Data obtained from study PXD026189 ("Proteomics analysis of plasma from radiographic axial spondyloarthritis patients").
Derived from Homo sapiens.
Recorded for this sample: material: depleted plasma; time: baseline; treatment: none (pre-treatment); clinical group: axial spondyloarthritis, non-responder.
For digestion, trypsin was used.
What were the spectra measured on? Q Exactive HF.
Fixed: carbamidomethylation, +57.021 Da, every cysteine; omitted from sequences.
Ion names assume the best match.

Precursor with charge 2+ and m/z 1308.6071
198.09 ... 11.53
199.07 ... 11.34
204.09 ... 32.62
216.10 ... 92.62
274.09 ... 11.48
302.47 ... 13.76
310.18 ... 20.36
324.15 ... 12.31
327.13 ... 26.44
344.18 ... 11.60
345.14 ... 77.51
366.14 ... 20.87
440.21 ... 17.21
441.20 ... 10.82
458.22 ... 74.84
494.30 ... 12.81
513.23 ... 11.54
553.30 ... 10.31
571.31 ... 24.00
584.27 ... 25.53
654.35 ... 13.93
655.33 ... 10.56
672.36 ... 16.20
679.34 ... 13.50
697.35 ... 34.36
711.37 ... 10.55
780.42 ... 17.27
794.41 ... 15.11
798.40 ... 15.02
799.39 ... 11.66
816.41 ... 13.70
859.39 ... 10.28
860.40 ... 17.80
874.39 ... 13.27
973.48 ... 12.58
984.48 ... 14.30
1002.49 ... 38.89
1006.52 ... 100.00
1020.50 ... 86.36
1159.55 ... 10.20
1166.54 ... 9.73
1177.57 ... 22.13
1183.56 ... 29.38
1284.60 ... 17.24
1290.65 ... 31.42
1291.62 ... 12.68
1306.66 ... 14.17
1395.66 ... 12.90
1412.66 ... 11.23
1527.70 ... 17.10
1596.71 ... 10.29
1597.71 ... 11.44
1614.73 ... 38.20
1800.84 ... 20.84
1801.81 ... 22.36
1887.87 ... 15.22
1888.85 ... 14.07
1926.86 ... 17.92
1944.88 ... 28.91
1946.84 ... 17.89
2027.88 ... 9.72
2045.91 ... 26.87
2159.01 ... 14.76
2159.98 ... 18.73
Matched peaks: no assignments
First choice: none found
Precursor neutral mass: 2615.200 Da